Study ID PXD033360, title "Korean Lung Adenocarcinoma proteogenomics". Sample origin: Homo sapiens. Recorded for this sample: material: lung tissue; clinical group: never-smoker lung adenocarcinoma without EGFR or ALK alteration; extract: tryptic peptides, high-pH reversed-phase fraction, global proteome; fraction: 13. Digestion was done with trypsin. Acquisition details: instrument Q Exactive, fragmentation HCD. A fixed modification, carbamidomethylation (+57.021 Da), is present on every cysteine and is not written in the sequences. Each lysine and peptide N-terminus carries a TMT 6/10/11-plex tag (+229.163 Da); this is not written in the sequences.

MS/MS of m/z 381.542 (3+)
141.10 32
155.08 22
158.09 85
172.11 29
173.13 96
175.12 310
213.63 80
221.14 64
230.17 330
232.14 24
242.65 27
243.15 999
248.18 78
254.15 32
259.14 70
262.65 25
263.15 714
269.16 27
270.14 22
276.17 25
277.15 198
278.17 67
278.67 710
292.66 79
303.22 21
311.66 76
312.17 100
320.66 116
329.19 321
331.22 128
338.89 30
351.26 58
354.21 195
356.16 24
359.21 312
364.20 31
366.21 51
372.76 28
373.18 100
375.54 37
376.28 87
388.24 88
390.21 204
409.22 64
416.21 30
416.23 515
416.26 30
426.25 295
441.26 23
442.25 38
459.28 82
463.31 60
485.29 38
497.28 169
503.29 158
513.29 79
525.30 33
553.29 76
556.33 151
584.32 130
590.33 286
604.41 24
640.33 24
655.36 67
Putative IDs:
1) EGHSINTR - almost certain, 99%
Mods: only the fixed ones
Chemical formula: C44[13C]4H80N15[15N]O16
Calculated mass: 1141.6043 Da
Share of listed intensity explained: 38%
Bond coverage: 7 of 7
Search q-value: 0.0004
From protein: Ataxin-2 (ATXN2, Q99700)
Species: Homo sapiens
Precursor neutral mass: 1141.604 Da
Order taken from the database: none
Explained peaks:
b2: 416.23
cleaved tag: 230.17
b1: 359.21
y1: 175.12
y5: 590.33
y3: 390.21
b3++: 277.15
y4: 503.29
a1: 331.22
b4++: 320.66
y3-NH3: 373.18
a2: 388.24
y1-NH3: 158.09
b4-H2O++: 311.66
b3: 553.29
y2-NH3: 259.14
precursor-H2O+++: 375.54
a3: 525.30
y6++: 364.20
y2: 276.17
b4: 640.33